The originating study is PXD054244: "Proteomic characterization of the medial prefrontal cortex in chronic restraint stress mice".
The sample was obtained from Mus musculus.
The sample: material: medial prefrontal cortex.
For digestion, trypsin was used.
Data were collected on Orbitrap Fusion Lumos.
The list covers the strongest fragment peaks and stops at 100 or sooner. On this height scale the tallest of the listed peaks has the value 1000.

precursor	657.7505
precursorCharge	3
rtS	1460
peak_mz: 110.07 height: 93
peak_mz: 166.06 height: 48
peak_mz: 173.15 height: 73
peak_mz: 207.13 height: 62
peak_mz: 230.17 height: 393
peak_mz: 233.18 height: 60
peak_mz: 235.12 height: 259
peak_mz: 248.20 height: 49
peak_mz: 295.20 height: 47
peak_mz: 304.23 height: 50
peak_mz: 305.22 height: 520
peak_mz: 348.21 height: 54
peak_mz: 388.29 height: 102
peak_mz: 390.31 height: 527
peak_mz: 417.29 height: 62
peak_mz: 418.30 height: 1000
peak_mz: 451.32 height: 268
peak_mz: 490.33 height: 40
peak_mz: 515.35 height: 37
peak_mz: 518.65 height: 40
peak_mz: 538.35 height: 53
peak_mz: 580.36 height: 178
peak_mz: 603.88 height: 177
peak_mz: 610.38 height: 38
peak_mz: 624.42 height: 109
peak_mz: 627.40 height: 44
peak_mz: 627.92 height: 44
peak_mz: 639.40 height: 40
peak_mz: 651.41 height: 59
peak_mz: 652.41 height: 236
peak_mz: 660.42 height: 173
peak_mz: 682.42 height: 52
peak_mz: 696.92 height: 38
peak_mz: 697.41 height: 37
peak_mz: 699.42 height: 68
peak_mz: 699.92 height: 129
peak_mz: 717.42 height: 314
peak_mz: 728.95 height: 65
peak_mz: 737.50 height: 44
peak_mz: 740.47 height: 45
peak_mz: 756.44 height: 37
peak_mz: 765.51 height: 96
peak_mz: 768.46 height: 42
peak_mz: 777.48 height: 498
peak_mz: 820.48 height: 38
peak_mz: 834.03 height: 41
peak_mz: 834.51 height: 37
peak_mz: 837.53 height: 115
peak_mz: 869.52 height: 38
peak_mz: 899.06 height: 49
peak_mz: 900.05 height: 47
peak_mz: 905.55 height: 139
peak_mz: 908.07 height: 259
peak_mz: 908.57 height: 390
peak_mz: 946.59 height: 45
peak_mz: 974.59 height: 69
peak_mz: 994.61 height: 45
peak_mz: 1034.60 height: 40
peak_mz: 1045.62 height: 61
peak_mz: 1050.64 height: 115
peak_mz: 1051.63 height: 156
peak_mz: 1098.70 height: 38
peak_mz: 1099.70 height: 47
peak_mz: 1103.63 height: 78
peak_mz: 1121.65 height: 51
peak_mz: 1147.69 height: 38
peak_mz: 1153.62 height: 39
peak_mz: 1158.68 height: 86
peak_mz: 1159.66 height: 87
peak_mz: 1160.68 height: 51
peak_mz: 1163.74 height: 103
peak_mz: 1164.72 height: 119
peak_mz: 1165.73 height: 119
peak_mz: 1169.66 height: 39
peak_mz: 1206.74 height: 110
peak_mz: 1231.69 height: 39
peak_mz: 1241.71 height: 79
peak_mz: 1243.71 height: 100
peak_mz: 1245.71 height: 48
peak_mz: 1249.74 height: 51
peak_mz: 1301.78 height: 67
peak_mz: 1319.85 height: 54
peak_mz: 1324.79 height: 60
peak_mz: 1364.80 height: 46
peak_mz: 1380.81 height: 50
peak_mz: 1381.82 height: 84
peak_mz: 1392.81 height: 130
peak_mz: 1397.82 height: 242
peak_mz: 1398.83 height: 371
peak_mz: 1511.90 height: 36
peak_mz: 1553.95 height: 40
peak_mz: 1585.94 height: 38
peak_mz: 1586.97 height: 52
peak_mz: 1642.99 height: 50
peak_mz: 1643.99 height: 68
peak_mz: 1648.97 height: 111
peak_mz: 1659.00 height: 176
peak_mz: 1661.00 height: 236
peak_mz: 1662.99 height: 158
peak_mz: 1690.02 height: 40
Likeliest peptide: [+304.2071]-LPHLGK[+304.2071]HEK[+304.2071]
Confidence: 0.99
Modifications: a TMTpro tag on the N-terminus, a TMTpro tag on K6 and a TMTpro tag on K9
Molecular formula: C72[13C]21H154N18[15N]6O21
Precursor error: +2.5 ppm
Explained intensity: 44%
Bonds covered: 7 of 8
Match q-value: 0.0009
Source protein: Creatine kinase B-type (Ckb, Q04447)
Protein's organism: Mus musculus
Measured neutral mass: 1970.230 Da
Order not shown by the fragments: G5-K6
Peak labels: {"110.07": "immonium H", "305.22": "tag ion", "348.21": "int. PHL", "390.31": "a1", "418.30": "b1", "451.32": "y1", "515.35": "b2", "518.65": "y8³⁺", "580.36": "y2", "603.88": "y5²⁺", "624.42": "a3", "627.92": "b6²⁺", "651.41": "y6-H2O²⁺", "652.41": "b3", "660.42": "y6²⁺", "699.42": "y3-H2O", "717.42": "y3", "728.95": "y7²⁺", "737.50": "a4", "740.47": "int. HLGK[+304.2071]", "756.44": "int. GK[+304.2071]HE", "765.51": "b4", "768.46": "y8-H2O²⁺", "777.48": "y8²⁺", "837.53": "int. PHLGK[+304.2071]", "974.59": "int. PHLGK[+304.2071]H", "1206.74": "y5", "1319.85": "y6", "1553.95": "y8"}